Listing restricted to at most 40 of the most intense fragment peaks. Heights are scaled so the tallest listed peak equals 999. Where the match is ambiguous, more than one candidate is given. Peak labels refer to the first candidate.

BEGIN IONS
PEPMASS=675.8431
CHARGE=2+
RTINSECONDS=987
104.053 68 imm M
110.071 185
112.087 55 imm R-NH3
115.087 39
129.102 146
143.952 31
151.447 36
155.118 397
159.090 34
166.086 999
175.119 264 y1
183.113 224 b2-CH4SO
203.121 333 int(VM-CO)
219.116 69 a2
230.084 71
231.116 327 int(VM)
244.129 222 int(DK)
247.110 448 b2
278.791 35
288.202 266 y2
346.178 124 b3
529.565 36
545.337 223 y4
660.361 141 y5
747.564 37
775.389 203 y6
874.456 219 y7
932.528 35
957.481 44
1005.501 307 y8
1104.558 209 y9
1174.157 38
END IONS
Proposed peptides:
- VM(ox)VMVDDKELR (near certain)
Modified residues: oxidation on M2 | Precursor mass error: +2.5 ppm | Share of listed intensity explained: 63% | Bonds covered: 8 of 10 | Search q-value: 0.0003 | Neutral mass: 1349.672 Da | Order taken from the database: V1-M2, K8-E9

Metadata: The proteins had been digested by trypsin. MS/MS fragmentation: HCD.